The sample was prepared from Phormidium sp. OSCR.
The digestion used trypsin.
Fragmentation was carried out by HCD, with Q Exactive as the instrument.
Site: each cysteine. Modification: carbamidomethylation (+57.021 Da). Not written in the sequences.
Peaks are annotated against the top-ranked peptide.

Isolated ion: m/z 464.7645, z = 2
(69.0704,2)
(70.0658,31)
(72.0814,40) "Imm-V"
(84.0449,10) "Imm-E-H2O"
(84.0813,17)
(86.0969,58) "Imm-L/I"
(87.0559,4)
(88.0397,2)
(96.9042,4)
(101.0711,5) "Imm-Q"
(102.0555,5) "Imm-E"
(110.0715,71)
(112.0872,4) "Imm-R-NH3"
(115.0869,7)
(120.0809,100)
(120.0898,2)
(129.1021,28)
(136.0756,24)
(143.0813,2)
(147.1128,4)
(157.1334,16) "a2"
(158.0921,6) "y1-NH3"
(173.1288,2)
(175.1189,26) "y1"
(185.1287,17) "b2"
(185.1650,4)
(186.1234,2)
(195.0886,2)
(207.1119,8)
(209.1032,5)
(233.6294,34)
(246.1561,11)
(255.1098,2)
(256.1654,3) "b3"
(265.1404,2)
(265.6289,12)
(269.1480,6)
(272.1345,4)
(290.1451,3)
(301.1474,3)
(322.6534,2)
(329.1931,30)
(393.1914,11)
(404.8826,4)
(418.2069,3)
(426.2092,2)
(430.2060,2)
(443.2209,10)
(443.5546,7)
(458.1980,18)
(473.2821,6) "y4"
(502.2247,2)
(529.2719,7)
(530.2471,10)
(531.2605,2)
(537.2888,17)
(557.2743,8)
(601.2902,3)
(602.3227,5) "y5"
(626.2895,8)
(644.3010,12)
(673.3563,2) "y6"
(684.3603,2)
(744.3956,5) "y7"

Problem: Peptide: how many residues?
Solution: It has 9 residues.

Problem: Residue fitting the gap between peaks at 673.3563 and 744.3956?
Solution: That is a gap of 71.0393, so it matches alanine (A) (residue mass 71.0371).

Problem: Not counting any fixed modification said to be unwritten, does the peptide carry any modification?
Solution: None.

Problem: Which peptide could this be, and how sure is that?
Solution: IAAAEAQVR 95%

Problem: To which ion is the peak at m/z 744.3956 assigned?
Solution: The ion y7 gives the peak at m/z 744.3956; it corresponds to the last 7 residues (AAEAQVR), charge 1+.

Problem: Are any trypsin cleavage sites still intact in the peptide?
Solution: Missed cleavages: none.

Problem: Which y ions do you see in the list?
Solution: y1, y4, y5, y6 and y7.

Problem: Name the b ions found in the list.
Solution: b2 and b3.